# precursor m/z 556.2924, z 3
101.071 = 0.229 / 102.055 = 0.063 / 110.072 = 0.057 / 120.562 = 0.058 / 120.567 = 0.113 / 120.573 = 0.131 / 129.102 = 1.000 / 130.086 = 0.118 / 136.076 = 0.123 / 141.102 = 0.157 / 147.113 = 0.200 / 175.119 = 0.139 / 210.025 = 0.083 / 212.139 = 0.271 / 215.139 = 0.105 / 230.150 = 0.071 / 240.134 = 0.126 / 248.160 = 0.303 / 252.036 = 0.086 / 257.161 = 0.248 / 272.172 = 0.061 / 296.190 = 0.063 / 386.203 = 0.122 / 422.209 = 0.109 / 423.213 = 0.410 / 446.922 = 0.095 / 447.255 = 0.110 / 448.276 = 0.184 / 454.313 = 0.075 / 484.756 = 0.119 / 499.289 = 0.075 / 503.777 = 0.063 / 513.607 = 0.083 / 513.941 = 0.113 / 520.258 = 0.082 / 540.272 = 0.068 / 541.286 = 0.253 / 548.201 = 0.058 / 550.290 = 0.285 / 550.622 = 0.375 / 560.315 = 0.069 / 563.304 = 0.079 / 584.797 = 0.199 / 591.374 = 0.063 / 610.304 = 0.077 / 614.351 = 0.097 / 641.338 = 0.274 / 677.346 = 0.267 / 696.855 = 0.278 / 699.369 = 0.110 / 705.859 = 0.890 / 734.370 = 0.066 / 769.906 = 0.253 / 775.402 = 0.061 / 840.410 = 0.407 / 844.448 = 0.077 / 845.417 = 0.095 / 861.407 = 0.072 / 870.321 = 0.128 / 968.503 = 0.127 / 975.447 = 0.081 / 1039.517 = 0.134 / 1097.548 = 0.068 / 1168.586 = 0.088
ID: (cam)-AKEIAEKYNDTVTK, 55%; else AK(cam)EIAEKYNDTVTK, 30%
Localization is not certain.
Fragment ions (best match): {"a1": 101.071, "immonium E": 102.055, "b2-NH3²⁺": 120.573, "y1-H2O": 129.102, "y1-NH3": 130.086, "immonium Y": 136.076, "y1": 147.113, "y2-H2O": 230.150, "b2-NH3": 240.134, "y2": 248.160, "b2": 257.161, "b3": 386.203, "y4": 448.276, "y8²⁺": 484.756, "b4": 499.289, "y13³⁺": 513.607, "y13³⁺ M+1": 513.941, "y9-H2O²⁺": 540.272, "p-H2O³⁺": 550.290, "p-NH3³⁺": 550.622, "y5": 563.304, "y10²⁺": 584.797, "b10²⁺": 610.304, "y11²⁺": 641.338, "y6": 677.346, "y12-H2O²⁺": 696.855, "b6": 699.369, "y12²⁺": 705.859, "y13²⁺": 769.906, "y7": 840.410, "y8": 968.503, "y9": 1097.548, "y10": 1168.586}

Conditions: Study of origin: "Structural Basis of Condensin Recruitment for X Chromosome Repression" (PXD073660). Taxon: Caenorhabditis elegans. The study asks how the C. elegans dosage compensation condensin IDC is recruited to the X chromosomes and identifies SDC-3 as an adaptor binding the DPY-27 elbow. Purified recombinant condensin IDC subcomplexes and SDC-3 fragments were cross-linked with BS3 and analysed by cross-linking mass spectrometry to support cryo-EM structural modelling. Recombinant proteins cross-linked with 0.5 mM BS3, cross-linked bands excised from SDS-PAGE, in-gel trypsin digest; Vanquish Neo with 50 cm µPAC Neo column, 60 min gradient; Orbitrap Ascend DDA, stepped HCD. Experimental condition: treatment: BS3 cross-linking; dose: 0.5 mM BS3; extract: in-gel trypsin digest of cross-linked bands. Proteolytic enzyme: trypsin. What were the spectra measured on? Orbitrap Ascend.